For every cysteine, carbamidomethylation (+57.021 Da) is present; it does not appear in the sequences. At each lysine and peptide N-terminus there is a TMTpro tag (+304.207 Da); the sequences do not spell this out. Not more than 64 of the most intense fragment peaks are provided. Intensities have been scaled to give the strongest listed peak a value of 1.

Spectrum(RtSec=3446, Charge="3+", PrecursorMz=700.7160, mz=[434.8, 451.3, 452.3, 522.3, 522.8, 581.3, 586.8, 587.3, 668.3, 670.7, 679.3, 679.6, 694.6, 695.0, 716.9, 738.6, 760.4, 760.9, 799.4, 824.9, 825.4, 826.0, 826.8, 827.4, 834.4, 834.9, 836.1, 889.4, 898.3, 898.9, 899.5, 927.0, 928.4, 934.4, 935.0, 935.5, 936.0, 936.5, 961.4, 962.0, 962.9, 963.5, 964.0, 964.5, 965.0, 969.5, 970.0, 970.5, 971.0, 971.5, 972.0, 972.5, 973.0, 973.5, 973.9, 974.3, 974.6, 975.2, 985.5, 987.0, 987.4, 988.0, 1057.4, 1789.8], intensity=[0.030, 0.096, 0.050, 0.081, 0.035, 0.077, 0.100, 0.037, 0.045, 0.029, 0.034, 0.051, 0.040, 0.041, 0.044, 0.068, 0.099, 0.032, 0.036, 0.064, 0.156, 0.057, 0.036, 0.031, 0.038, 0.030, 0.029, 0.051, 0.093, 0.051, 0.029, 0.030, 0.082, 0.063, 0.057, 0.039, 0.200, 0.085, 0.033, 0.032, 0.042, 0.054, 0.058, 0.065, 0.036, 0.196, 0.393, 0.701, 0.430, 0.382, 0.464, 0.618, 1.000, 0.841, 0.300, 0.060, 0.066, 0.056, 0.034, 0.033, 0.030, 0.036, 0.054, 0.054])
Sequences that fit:
* FESMEECKK (90%)
Modifications: only the fixed ones; Mass error: +2.3 ppm; Backbone bonds with an ion: 7 of 8; Measured neutral mass: 2099.126 Da; Residues whose order the peaks leave open: C7-K8
Identified fragments: y4++ = 586.8, y7++ = 760.4, y1 = 451.3, b5 = 928.4, y3++ = 522.3, b2 = 581.3, y8++ = 824.9, b6 = 1057.4, b3 = 668.3, y6++ = 716.9, b4 = 799.4

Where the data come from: Sampled organism(s): Macaca mulatta. Experimental condition: run type: fraction series; material: seminal fluid; mixed conditions: pre-THC, moderate THC, heavy THC and post-discontinuation samples plus pooled reference. The digest was prepared with trypsin. The data come from Orbitrap Fusion. Fragment m/z values are accurate only to about 0.5.